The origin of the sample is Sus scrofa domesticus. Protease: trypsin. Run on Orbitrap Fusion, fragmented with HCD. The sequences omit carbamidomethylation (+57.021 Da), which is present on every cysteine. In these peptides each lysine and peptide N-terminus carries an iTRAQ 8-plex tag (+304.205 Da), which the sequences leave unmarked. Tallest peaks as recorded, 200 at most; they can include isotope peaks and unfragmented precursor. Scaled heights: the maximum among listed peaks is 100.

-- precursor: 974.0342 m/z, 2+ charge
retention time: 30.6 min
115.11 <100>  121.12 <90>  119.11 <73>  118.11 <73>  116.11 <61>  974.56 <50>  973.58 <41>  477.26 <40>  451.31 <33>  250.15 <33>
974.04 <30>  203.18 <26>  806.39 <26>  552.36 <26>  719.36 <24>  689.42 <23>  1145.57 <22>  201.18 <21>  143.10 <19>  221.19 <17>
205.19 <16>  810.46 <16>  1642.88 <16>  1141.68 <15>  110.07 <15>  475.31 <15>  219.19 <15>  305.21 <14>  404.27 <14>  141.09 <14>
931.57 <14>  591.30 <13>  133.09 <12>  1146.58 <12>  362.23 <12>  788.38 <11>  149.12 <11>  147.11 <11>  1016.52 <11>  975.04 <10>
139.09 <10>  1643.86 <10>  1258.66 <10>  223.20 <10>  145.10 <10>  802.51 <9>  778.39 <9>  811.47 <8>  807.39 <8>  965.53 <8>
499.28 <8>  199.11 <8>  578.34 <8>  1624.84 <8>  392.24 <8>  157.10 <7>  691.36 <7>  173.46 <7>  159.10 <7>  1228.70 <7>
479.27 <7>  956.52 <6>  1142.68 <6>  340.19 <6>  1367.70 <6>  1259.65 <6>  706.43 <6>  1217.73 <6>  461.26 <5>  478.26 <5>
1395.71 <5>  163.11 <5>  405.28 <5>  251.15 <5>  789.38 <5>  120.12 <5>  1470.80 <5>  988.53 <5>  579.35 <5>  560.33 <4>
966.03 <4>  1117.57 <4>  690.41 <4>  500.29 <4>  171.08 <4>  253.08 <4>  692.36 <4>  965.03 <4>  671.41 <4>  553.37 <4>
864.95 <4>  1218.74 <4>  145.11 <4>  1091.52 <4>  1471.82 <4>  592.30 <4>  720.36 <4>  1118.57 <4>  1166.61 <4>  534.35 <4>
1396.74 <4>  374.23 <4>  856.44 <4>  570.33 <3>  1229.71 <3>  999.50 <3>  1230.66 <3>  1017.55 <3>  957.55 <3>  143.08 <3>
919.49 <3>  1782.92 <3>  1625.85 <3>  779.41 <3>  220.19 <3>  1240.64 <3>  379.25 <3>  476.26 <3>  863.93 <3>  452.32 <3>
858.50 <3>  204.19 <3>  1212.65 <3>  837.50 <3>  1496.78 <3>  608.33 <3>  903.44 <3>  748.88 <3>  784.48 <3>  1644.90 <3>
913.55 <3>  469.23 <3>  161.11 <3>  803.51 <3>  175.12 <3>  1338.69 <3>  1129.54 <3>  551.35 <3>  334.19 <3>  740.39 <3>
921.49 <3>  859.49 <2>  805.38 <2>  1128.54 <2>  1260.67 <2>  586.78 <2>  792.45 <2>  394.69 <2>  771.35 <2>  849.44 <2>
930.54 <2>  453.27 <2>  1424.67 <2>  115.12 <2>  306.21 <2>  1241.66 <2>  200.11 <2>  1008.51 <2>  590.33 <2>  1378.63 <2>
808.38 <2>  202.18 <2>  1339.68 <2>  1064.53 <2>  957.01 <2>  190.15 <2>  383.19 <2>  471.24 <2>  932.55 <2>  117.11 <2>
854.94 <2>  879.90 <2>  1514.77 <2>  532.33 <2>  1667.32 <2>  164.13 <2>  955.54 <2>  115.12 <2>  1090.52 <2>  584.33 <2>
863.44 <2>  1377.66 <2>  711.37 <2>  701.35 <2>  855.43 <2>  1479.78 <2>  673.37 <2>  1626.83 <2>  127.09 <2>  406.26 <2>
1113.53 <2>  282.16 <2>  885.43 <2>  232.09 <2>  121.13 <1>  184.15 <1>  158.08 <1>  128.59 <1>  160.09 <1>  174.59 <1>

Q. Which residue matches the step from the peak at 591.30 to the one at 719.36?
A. Here the gap is 128.06, a match for glutamine (Q) with its residue mass of 128.06.

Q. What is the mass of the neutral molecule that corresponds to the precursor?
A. 1946.054 Da, from (m/z − 1.00728) × 2.

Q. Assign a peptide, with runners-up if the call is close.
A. GDNQSPIELHTK (very strong, 99%)

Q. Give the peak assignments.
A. 110.07 -> immonium H | 115.11 -> reporter | 115.12 -> reporter | 115.12 -> reporter | 116.11 -> reporter | 117.11 -> reporter | 118.11 -> reporter | 119.11 -> reporter | 120.12 -> reporter | 121.12 -> reporter | 362.23 -> b1 | 451.31 -> y1 | 452.32 -> y1 isotope | 453.27 -> internal-PIEL | 477.26 -> b2 | 478.26 -> b2 isotope | 534.35 -> y2-H2O | 552.36 -> y2 | 553.37 -> y2 isotope | 591.30 -> b3 | 671.41 -> y3-H2O | 689.42 -> y3 | 691.36 -> a4 | 701.35 -> b4-H2O | 719.36 -> b4 | 720.36 -> b4 isotope | 748.88 -> b11++ | 778.39 -> a5 | 788.38 -> b5-H2O | 789.38 -> b5-H2O isotope | 802.51 -> y4 | 803.51 -> y4 isotope | 806.39 -> b5 | 807.39 -> b5 isotope | 885.43 -> b6-H2O | 903.44 -> b6 | 913.55 -> y5-H2O | 965.03 -> precursor-H2O++ | 965.53 -> precursor-NH3++ | 966.03 -> precursor-NH3++ isotope | 974.04 -> precursor++ | 988.53 -> a7 | 999.50 -> b7-NH3 | 1016.52 -> b7 | 1117.57 -> a8 | 1118.57 -> a8 isotope | 1128.54 -> b8-NH3 | 1129.54 -> b8-NH3 isotope | 1141.68 -> y7 | 1142.68 -> y7 isotope | 1145.57 -> b8 | 1146.58 -> b8 isotope | 1228.70 -> y8 | 1229.71 -> y8 isotope | 1230.66 -> a9 | 1240.64 -> b9-H2O | 1258.66 -> b9 | 1367.70 -> a10 | 1395.71 -> b10 | 1470.80 -> y10

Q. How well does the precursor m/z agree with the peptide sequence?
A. A theoretical m/z of 974.0414 puts the error at -7.4 ppm.